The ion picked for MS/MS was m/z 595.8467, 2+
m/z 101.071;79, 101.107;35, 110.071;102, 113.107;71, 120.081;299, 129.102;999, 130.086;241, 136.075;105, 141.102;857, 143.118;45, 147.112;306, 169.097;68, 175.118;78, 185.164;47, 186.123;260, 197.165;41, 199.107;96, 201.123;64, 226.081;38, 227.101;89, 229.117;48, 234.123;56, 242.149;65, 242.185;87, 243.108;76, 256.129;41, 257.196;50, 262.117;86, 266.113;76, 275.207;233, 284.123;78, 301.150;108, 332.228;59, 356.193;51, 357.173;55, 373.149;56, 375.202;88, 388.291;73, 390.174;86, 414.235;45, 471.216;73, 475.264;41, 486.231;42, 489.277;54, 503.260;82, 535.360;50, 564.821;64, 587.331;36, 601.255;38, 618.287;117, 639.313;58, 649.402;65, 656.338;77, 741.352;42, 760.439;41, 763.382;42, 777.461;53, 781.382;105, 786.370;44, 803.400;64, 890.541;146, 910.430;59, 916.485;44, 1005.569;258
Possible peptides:
#1 (+57.02)-KDLQNFLKK | toss-up, 60%
#2 K(+57.02)DLQNFLKK | long shot, 30%
Neutral mass: 1189.679 Da
Ions assigned, taking the likeliest candidate: immonium Q = 101.071, immonium K = 101.107, immonium F = 120.081, y1-H2O = 129.102, y1-NH3 = 130.086, y1 = 147.112, b1 = 186.123, y2-H2O = 257.196, y2 = 275.207, b2-NH3 = 284.123, b2 = 301.150, int LQN = 356.193, int NFL = 375.202, y3 = 388.291, int QNF = 390.174, b3 = 414.235, int DLQN = 471.216, int LQNF = 503.260, y4 = 535.360, p-NH3^2+ = 587.331, b5-NH3 = 639.313, y5 = 649.402, b5 = 656.338, y6-NH3 = 760.439, y6 = 777.461, b6-NH3 = 786.370, b6 = 803.400, y7 = 890.541, b7 = 916.485, y8 = 1005.569

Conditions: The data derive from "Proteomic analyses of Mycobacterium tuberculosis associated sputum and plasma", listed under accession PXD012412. Species listed for the study: Mycobacterium tuberculosis and Homo sapiens. The sample: extract: FASP tryptic digest. Proteolysis was carried out with trypsin. Acquisition: HCD on Q Exactive.